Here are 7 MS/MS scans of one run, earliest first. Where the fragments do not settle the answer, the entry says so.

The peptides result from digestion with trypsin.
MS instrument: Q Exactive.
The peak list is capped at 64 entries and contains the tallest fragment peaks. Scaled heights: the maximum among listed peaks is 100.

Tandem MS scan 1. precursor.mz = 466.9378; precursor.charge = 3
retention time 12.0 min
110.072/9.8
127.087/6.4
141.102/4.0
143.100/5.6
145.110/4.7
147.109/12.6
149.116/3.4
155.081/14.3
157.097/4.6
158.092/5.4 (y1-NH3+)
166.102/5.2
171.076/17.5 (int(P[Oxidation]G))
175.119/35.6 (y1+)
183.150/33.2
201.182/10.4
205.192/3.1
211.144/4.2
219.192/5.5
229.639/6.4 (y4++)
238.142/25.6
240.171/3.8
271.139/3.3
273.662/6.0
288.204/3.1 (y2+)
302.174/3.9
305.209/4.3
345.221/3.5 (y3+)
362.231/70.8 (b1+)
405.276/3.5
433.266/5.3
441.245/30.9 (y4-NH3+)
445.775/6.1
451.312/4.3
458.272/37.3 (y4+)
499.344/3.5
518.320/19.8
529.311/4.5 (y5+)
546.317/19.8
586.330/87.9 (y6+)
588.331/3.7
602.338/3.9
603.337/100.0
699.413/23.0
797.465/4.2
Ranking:
1. [iTRAQ8plex]-GPP[Oxidation]GLAGAP[Oxidation]GLR (65%)
2. [iTRAQ8plex]-GP[Oxidation]PGLAGAP[Oxidation]GLR (5%)
The doubt is over which residue is modified.

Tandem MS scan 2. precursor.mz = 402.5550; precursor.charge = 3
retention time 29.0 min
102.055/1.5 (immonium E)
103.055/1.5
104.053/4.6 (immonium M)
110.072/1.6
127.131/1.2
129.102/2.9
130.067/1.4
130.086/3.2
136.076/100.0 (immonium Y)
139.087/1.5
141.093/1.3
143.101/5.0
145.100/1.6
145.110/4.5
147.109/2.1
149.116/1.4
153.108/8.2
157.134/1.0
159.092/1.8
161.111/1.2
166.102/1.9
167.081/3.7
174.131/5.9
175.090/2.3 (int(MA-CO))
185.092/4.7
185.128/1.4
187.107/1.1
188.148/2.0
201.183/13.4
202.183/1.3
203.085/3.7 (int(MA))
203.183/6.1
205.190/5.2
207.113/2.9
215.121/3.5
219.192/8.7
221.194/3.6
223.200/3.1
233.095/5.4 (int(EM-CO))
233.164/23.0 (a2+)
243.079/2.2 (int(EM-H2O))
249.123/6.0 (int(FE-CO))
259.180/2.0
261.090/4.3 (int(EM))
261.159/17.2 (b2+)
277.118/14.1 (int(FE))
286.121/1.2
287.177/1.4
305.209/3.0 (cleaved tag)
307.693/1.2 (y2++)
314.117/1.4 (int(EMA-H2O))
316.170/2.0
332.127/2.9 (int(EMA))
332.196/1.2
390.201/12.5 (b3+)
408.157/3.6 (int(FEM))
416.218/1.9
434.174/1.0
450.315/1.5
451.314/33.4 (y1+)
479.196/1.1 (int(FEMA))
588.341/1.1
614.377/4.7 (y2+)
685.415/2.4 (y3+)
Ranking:
1. LFEMAYK[iTRAQ8plex] (90%)

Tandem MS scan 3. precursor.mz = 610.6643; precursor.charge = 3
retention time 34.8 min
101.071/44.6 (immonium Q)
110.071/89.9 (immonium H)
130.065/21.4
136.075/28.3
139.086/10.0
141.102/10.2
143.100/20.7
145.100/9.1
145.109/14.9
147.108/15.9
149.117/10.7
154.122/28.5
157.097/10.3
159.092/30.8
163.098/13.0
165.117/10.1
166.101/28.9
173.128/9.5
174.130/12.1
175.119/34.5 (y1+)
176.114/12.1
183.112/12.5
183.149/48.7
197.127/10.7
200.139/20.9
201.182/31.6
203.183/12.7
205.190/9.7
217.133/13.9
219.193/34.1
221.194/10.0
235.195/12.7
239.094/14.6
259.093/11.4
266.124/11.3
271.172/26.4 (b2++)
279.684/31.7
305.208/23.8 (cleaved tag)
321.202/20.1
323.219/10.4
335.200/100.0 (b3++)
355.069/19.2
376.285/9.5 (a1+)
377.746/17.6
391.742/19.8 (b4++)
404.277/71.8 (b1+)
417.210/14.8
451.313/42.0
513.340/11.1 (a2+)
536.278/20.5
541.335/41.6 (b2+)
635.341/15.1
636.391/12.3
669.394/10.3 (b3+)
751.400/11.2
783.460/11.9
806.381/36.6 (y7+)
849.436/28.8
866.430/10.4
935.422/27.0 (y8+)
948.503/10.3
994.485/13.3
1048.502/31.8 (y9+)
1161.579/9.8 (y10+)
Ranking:
1. [iTRAQ8plex]-VHQILEGSNE[Methyl]VMR (75%)

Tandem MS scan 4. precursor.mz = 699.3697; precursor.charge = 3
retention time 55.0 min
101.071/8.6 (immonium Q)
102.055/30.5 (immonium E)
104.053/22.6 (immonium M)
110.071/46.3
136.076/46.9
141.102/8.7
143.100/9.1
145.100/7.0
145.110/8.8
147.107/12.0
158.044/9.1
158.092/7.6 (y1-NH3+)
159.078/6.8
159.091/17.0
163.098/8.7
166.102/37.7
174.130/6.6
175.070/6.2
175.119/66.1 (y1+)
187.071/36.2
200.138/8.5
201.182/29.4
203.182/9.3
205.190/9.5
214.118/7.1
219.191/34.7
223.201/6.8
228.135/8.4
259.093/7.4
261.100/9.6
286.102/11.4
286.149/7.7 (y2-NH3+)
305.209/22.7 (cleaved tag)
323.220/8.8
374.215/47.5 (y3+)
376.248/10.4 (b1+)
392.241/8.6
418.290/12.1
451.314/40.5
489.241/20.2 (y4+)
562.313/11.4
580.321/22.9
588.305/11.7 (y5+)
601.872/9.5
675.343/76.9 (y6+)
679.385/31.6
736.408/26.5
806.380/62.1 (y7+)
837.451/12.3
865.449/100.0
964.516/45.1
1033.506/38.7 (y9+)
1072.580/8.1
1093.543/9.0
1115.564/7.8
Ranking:
1. [iTRAQ8plex]-ASTVGEIVNLMSVDAQR with an M+2 precursor (80%)
2. [iTRAQ8plex]-ASTVGEIVN[Deamidated]LMSVDAQR with an M+1 precursor (10%)
The 1 Da shift has two readings: isotope or deamidation.

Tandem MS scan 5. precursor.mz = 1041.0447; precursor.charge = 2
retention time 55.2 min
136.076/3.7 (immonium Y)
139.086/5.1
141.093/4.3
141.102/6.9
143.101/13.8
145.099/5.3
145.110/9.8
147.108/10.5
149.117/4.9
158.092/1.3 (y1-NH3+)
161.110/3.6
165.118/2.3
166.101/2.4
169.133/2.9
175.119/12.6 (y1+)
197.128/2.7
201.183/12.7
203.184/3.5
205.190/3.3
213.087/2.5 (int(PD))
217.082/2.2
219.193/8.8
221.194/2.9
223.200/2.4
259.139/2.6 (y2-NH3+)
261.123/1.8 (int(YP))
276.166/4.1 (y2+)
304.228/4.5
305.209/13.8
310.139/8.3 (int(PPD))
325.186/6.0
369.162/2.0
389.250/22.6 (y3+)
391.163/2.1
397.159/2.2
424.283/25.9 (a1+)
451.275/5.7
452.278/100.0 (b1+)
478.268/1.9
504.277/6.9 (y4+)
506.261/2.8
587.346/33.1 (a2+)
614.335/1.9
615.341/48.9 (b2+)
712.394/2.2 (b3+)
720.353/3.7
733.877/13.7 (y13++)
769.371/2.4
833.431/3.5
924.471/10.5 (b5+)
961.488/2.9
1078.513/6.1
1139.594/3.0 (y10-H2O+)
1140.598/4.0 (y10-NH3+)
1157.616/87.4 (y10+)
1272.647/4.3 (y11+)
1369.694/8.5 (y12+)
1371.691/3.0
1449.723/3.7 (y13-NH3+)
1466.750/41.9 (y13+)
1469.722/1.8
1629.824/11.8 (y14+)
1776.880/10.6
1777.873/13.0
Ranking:
1. [iTRAQ8plex]-FYPPDPAQLTE[Methyl]DITR (80%)

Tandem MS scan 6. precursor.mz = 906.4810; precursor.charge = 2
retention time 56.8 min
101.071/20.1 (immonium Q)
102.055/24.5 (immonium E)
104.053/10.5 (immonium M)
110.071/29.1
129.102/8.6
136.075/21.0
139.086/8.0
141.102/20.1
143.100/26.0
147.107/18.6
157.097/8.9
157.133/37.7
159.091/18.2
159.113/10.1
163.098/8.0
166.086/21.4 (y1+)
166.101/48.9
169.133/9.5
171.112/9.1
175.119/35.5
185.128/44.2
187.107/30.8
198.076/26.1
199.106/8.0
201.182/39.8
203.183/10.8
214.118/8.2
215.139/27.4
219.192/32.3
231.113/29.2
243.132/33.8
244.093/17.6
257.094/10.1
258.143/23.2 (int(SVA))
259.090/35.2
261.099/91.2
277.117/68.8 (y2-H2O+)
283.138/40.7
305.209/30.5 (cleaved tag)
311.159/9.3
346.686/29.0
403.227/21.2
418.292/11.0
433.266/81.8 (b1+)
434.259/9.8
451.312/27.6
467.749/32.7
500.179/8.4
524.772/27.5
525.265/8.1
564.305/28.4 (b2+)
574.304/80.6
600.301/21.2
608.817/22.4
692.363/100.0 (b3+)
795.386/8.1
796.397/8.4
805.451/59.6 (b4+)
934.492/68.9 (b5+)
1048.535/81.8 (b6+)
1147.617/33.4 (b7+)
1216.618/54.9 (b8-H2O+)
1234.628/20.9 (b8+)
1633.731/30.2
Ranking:
1. [iTRAQ8plex]-QMQLENVSVALEF (99%)

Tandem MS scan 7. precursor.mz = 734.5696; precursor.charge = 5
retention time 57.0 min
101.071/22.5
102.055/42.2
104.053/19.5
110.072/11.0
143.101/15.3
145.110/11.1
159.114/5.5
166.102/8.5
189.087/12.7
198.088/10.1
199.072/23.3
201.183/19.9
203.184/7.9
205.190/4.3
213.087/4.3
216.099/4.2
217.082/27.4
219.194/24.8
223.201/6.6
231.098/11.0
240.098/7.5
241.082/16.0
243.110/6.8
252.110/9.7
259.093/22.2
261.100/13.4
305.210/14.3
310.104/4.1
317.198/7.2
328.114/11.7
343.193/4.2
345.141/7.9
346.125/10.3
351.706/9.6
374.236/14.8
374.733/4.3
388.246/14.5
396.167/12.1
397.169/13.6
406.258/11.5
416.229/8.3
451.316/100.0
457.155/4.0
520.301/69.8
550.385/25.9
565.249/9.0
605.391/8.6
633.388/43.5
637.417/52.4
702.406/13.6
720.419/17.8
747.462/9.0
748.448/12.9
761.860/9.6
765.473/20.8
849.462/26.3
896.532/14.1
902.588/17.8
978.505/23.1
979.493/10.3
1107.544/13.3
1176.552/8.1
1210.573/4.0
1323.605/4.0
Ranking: unknown